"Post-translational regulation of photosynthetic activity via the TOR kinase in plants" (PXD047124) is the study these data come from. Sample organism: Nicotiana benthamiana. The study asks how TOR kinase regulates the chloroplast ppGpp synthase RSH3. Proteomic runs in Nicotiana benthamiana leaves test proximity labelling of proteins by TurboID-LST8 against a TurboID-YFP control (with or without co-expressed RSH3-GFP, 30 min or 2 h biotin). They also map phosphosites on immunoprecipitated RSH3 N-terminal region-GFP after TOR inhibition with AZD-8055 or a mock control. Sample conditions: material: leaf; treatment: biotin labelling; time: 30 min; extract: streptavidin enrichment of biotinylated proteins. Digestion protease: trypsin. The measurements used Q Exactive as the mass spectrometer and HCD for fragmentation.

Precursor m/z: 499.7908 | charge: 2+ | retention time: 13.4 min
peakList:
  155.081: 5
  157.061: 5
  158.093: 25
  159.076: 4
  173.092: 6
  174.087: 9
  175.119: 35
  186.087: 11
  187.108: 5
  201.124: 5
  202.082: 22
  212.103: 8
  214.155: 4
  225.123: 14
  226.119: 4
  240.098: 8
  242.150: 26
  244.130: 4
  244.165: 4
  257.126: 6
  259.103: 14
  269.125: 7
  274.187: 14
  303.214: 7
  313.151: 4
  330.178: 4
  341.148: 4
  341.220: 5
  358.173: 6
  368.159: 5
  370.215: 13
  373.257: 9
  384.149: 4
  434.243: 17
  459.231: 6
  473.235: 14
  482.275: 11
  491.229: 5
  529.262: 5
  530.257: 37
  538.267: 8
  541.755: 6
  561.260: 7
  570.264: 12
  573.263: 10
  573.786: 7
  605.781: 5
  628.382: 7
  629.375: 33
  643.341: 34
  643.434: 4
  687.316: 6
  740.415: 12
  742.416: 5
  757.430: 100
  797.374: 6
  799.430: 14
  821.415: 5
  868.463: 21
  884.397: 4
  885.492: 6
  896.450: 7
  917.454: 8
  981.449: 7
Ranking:
* LQQQQVVR (prob. 99%)
Mods: none
Calculated mass: 997.5669 Da
Bonds covered: 6 of 7
Observed mass: 997.567 Da
Order not fixed by the main ion series: none
Peak annotations:
158.093  y1-NH3
175.119  y1
214.155  a2
225.123  b2-NH3
242.150  b2
257.126  int QQ
274.187  y2
370.215  b3
373.257  y3
629.375  y5
740.415  y6-NH3
757.430  y6
868.463  y7-NH3
885.492  y7